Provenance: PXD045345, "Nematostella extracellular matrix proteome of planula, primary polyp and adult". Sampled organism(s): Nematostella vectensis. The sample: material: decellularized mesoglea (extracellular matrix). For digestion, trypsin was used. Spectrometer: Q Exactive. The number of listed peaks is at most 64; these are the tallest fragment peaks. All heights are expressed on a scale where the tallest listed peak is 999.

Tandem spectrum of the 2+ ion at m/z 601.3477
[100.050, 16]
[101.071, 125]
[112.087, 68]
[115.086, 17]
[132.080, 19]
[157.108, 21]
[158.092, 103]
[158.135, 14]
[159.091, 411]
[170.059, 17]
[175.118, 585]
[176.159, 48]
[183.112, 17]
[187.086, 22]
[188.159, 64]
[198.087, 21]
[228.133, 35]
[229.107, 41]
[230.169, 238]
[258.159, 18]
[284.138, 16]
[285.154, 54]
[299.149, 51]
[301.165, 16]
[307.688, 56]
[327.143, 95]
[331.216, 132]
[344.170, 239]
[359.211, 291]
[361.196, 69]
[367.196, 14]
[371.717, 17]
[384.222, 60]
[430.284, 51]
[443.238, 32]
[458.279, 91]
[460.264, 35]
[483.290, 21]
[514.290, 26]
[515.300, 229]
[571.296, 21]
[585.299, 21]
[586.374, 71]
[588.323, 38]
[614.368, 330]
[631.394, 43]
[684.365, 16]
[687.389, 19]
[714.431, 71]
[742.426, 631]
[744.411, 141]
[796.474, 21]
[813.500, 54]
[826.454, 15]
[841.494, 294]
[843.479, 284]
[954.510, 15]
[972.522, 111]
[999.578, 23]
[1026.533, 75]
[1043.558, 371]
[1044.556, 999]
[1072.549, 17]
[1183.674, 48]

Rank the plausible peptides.
(tmt)-EVGVQVWR [very high, 99%]

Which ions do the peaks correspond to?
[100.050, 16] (unassigned)
[101.071, 125] (immonium Q)
[112.087, 68] (immonium R-NH3)
[115.086, 17] (unassigned)
[132.080, 19] (unassigned)
[157.108, 21] (y1-H2O)
[158.092, 103] (y1-NH3)
[158.135, 14] (unassigned)
[159.091, 411] (immonium W)
[170.059, 17] (unassigned)
[175.118, 585] (y1)
[176.159, 48] (unassigned)
[183.112, 17] (unassigned)
[187.086, 22] (unassigned)
[188.159, 64] (unassigned)
[198.087, 21] (unassigned)
[228.133, 35] (VQ internal)
[229.107, 41] (unassigned)
[230.169, 238] (intact tag)
[258.159, 18] (unassigned)
[284.138, 16] (unassigned)
[285.154, 54] (GVQ internal)
[299.149, 51] (unassigned)
[301.165, 16] (unassigned)
[307.688, 56] (unassigned)
[327.143, 95] (unassigned)
[331.216, 132] (a1)
[344.170, 239] (y2-NH3)
[359.211, 291] (b1)
[361.196, 69] (y2)
[367.196, 14] (unassigned)
[371.717, 17] (unassigned)
[384.222, 60] (VGVQ internal)
[430.284, 51] (a2)
[443.238, 32] (y3-NH3)
[458.279, 91] (b2)
[460.264, 35] (y3)
[483.290, 21] (unassigned)
[514.290, 26] (unassigned)
[515.300, 229] (b3)
[571.296, 21] (y4-NH3)
[585.299, 21] (unassigned)
[586.374, 71] (a4)
[588.323, 38] (y4)
[614.368, 330] (b4)
[631.394, 43] (unassigned)
[684.365, 16] (unassigned)
[687.389, 19] (y5)
[714.431, 71] (a5)
[742.426, 631] (b5)
[744.411, 141] (y6)
[796.474, 21] (unassigned)
[813.500, 54] (a6)
[826.454, 15] (y7-NH3)
[841.494, 294] (b6)
[843.479, 284] (y7)
[954.510, 15] (unassigned)
[972.522, 111] (unassigned)
[999.578, 23] (unassigned)
[1026.533, 75] (unassigned)
[1043.558, 371] (unassigned)
[1044.556, 999] (unassigned)
[1072.549, 17] (unassigned)
[1183.674, 48] (unassigned)

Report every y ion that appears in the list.
y1, y2, y3, y4, y5, y6 and y7.

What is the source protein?
Gelsolin-like domain-containing protein (NEMVEDRAFT_v1g98719, A7RZ87), residues 45 to 52; it is shared, with other genes numbering 1.